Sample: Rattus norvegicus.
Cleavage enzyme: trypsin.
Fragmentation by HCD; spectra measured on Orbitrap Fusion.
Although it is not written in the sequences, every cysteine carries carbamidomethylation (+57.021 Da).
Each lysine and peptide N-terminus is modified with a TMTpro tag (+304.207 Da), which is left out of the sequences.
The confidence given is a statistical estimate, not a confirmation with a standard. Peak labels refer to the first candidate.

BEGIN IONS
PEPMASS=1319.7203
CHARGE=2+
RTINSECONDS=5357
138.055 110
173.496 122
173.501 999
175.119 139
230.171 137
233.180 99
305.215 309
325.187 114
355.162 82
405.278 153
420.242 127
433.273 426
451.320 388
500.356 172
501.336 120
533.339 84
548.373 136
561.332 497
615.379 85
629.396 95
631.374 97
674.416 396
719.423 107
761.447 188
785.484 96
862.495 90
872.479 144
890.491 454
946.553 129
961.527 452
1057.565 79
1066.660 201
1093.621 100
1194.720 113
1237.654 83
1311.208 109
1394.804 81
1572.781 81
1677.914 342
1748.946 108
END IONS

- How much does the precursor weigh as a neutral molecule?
  Neutral mass = 2 × (m/z − 1.00728) = 2637.426 Da.

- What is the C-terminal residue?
  R (arginine).

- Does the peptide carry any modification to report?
  No, none.

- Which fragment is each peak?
  175.12 -> y1 | 500.36 -> y4 | 629.40 -> y5 | 1066.66 -> y9 | 1194.72 -> y10 | 1394.80 -> y12 | 1677.91 -> y15 | 1748.95 -> y16 | 433.27 -> b1 | 561.33 -> b2 | 674.42 -> b3 | 761.45 -> b4 | 890.49 -> b5 | 961.53 -> b6 | 1572.78 -> b12 | 872.48 -> b5-H2O | 405.28 -> a1 | 533.34 -> a2 | 862.50 -> a5 | 1311.21 -> prec-NH3^2+ | 325.19 -> int PQV | 355.16 -> int EQP | 305.22 -> intact tag

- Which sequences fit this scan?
  QQLSEAPGEAEQPQVLEIVLR
Confidence in the match: near certain
Other possibilities: none found